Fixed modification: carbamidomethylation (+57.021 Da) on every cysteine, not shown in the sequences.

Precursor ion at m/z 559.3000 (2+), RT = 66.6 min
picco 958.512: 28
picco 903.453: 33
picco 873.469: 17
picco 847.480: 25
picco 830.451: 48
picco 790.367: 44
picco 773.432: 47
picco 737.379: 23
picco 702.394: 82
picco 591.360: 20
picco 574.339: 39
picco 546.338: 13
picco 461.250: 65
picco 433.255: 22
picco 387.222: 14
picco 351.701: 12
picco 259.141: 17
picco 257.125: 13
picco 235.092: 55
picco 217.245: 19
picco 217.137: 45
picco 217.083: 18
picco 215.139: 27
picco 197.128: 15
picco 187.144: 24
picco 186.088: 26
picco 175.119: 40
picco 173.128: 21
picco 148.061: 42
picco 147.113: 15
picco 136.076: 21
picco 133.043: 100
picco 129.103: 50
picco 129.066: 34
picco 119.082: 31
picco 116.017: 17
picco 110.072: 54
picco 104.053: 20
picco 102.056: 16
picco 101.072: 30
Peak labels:
y1 +E	148.061
y2 +S	235.092
y8	873.469
y2-H2O	217.083
b8-H2O^2	433.255
a2	217.137
imm Q	101.072
imm E	102.056
imm M	104.053
Proposed sequence: MIKPQTLASE
Probability correct: 65%
Lower-ranked matches: TISNPEVVMK (prob. 5%)
Precursor neutral mass: 1116.585 Da

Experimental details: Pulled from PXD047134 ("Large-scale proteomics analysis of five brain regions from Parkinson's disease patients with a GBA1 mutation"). The biological source of the sample is Homo sapiens. The sample: material: brain tissue; clinical group: idiopathic Parkinson's disease. Digested with trypsin. Note that the data were acquired on Q Exactive HF with HCD fragmentation.